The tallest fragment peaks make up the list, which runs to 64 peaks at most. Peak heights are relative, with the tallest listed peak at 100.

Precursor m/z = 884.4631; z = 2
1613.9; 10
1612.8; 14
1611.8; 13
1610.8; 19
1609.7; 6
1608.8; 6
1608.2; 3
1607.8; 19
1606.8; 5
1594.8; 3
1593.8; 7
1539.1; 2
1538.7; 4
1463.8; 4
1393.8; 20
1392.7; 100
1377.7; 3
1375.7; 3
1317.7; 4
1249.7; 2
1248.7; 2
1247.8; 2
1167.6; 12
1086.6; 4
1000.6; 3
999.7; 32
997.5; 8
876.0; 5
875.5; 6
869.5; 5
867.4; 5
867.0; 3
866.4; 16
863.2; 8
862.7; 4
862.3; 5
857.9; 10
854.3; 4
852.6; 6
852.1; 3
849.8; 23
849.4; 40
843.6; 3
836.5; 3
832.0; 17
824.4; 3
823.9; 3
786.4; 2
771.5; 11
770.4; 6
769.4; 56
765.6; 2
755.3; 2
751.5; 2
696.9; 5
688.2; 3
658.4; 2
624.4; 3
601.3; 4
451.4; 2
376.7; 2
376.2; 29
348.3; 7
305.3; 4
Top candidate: [TMTpro]-APQGLLDSYQSER
Chance of being right: 99%
Not ruled out: none
Share of listed intensity explained: 55%
Backbone bonds with an ion: 9 of 12
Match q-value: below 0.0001
Species: Streptomyces formicae
Observed mass: 1766.912 Da
Labelled peaks: 348.3 = a1, 376.2 = b1, 601.3 = b3, 658.4 = b4, 696.9 = y12++, 751.5 = y6-H2O, 769.4 = y6, 770.4 = y6 iso1, 771.5 = b5, 866.4 = y7-H2O, 875.5 = prec-H2O++, 997.5 = y8, 999.7 = b7, 1000.6 = b7 iso1, 1086.6 = b8, 1167.6 = y10, 1249.7 = b9, 1375.7 = y12-NH3, 1377.7 = b10, 1392.7 = y12, 1393.8 = y12 iso1, 1593.8 = b12, 1594.8 = b12 iso1

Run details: The sample is from Streptomyces formicae. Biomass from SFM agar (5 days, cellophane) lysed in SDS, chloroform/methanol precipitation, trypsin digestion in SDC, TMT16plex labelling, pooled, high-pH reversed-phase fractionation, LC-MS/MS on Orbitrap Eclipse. Experimental condition: material: whole-cell biomass; medium: SFM agar; time: 5 days growth. Protein cleavage by trypsin. Instrument and fragmentation method: Orbitrap Eclipse, CID. The fragment scans are low resolution (about ±0.5 m/z).